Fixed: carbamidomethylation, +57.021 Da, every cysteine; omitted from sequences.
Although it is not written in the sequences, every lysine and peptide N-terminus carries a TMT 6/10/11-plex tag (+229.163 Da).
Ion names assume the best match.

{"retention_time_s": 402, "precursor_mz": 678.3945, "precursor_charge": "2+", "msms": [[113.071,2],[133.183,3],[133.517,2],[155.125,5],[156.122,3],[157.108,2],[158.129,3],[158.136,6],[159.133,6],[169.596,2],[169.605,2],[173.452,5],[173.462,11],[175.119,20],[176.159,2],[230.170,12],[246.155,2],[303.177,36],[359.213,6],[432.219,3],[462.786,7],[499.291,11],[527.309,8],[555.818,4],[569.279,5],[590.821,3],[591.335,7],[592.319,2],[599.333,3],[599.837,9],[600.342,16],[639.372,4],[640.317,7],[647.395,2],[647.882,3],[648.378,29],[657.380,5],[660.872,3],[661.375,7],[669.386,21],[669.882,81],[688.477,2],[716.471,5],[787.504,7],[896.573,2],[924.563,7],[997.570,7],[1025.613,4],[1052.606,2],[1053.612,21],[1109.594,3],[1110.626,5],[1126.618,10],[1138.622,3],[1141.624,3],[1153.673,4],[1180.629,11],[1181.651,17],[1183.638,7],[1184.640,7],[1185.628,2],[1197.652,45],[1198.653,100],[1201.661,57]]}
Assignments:
175.119: y1 +R
246.155: y2 +A
303.177: y3 +G
432.219: y4 +E
569.279: y5 +H
640.317: y6 +A
997.570: y7 +K
499.291: y7²⁺
359.213: b1 +E
716.471: b2 +K
787.504: b3 +A
924.563: b4 +H
462.786: b4²⁺
1053.612: b5 +E
527.309: b5²⁺
1110.626: b6 +G
555.818: b6²⁺
1181.651: b7 +A
591.335: b7²⁺
157.108: y1-H2O
688.477: a2
896.573: a4
1025.613: a5
1153.673: a7
669.386: p-H2O²⁺
669.882: p-NH3²⁺
230.170: cleaved tag
Plausible peptides:
#1 EKAHEGAR	99%
Modified residues: only the fixed ones
Chemical formula: C52[13C]8H100N16[15N]2O17
Mass error: +1.6 ppm
Explained intensity: 45%
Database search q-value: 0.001
Measured neutral mass: 1354.774 Da
Order not shown by the fragments: none

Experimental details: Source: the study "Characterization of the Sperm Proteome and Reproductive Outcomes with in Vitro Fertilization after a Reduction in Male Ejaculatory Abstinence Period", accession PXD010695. Taxonomy: Homo sapiens. Recorded for this sample: material: sperm from semen; clinical group: normal. Digested with trypsin. Instrument: Orbitrap Fusion (fragmentation by HCD).